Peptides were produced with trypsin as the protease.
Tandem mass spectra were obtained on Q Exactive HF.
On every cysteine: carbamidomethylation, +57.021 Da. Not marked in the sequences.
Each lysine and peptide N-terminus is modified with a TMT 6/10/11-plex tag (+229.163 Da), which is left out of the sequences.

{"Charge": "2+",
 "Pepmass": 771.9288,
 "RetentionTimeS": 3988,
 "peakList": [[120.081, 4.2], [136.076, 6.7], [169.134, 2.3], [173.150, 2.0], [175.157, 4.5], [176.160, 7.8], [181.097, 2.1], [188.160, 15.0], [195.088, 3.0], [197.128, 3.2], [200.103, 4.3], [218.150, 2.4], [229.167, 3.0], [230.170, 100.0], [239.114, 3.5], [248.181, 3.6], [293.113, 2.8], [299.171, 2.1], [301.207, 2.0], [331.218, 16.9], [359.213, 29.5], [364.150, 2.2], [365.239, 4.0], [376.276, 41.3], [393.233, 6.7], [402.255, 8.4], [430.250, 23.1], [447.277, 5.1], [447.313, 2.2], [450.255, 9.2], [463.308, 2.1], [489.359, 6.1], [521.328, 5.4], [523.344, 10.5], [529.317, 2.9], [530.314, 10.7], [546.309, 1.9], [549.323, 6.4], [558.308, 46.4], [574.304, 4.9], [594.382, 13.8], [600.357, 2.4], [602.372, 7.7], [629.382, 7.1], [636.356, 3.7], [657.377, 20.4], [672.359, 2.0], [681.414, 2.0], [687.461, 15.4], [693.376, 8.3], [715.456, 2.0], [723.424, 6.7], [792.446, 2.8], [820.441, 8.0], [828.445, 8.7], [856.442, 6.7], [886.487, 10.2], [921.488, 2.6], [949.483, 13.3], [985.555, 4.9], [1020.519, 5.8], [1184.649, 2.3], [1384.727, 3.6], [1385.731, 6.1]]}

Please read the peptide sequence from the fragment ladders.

The precursor appears at m/z 771.9288 with charge 2+; its neutral mass is 1541.843 Da.

Starting from water plus a proton (19.018), the y series reads from the C-terminus:
y1 376.276: +357.258 = K(+229.16)
y2 523.344: +147.068 = F
y3 594.382: +71.038 = A
y4 723.424: +129.042 = E
y5 886.487: +163.063 = Y
y6 985.555: +99.068 = V
y8 1184.649: +199.094 = a gap that could be A + Q
Difference between MH+ and the last y ion: 358.20 = E with the terminal +229.16

Reading from the N-terminal end, the b series starts at a proton (1.007):
b1 359.213: +358.206 = E with the terminal +229.16
b2 430.250: +71.037 = A
b3 558.308: +128.058 = Q
b4 657.377: +99.069 = V
b5 820.441: +163.064 = Y
b6 949.483: +129.042 = E
b7 1020.519: +71.036 = A
Last b -> MH+ - H2O (whole peptide): 504.32 = a gap that could be F + K(+229.16)

The sequence assigned to this spectrum is EAQVYEAFK, and its computed mass is 1541.850 Da.

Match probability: 0.99
Explained peaks: 120.081 imm F, 136.076 imm Y, 200.103 internal AQ, 230.170 cleaved tag, 293.113 internal YE, 299.171 internal AQV, 331.218 a1+, 359.213 b1+, 364.150 internal YEA, 376.276 y1+, 402.255 a2+, 430.250 b2+, 523.344 y2+, 530.314 a3+, 558.308 b3+, 594.382 y3+, 629.382 a4+, 657.377 b4+, 723.424 y4+, 792.446 a5+, 820.441 b5+, 886.487 y5+, 921.488 a6+, 949.483 b6+, 985.555 y6+, 1020.519 b7+, 1184.649 y8+
Probably mixed in: YGVSGYPTLK, charge 2, m/z 771.95; its peaks: 450.255 b2+, 489.359 y2+, 549.323 b3+, 636.356 b4+, 687.461 y4+, 693.376 b5+, 856.442 b6+